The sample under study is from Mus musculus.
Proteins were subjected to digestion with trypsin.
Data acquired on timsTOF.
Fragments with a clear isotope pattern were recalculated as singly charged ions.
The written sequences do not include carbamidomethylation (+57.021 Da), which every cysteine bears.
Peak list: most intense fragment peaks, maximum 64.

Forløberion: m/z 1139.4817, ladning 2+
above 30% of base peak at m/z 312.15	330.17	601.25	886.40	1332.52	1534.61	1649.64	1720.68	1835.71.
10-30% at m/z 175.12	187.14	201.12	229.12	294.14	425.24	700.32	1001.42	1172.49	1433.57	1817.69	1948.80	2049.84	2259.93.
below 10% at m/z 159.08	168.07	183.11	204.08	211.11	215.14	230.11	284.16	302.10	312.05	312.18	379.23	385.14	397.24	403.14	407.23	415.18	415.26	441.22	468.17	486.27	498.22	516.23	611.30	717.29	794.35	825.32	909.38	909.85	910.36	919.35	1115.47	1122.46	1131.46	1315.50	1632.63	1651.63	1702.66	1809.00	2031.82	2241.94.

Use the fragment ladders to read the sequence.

With a charge of 2+, the precursor at m/z 1139.4817 amounts to 2276.949 Da as a neutral molecule.

Take water plus a proton (19.018) as the start and read the y series from the C-terminus:
y1 175.12: +156.10 = R
y3 441.22: +266.10 = a gap consistent with E + H
y4 601.25: +160.03 = C(+57.02)
y5 700.32: +99.07 = V
y6 886.40: +186.08 = W
y7 1001.42: +115.02 = D
y8 1115.47: +114.05 = N
y9 1172.49: +57.02 = G
y10 1332.52: +160.03 = C(+57.02)
y11 1433.57: +101.05 = T
y12 1534.61: +101.04 = T
y13 1649.64: +115.03 = D
y14 1720.68: +71.04 = A
y15 1835.71: +115.03 = tentatively D
y16 1948.80: +113.09 = L/I
y17 2049.84: +101.04 = T
From: last y ion; to: whole peptide (MH+); difference: 228.12 = a gap consistent with D + L/I, or E + V

Reading the b ions from the N-terminus, with a proton (1.007) as the start:
b2 229.12: +228.11 = a gap consistent with D + L/I, or E + V, or M + P
b3 330.17: +101.05 = T

What the steps support is <228.11>TL<115.03>ADTTCGNDWVC<266.10>R; they leave the rest open. Mass does not tell L from I, so L stands for either.

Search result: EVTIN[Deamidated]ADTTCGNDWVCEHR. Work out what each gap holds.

EV accounts for the 228.11 gap (calc. 228.111).
N[Deamidated] accounts for the 115.03 gap (calc. 115.027).
EH accounts for the 266.10 gap (calc. 266.102).
Calculated mass 2276.943 Da; observed 2276.949 Da.

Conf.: 99%
Peak identities:
  175.12 y1
  187.14 int(TI-CO)
  201.12 a2
  211.11 b2-H2O
  215.14 int(TI)
  229.12 b2
  302.10 int(N[Deamidated]AD)
  312.15 b3-H2O
  330.17 b3
  403.14 int(N[Deamidated]ADT)
  415.18 int(IN[Deamidated]AD)
  425.24 b4-H2O
  441.22 y3
  601.25 y4
  611.30 b6-H2O
  700.32 y5
  717.29 y11++
  825.32 y13++
  886.40 y6
  909.85 y15-NH3++
  1001.42 y7
  1115.47 y8
  1172.49 y9
  1315.50 y10-NH3
  1332.52 y10
  1433.57 y11
  1534.61 y12
  1632.63 y13-NH3
  1649.64 y13
  1702.66 y14-H2O
  1720.68 y14
  1817.69 y15-H2O
  1835.71 y15
  1948.80 y16
  2031.82 y17-H2O
  2049.84 y17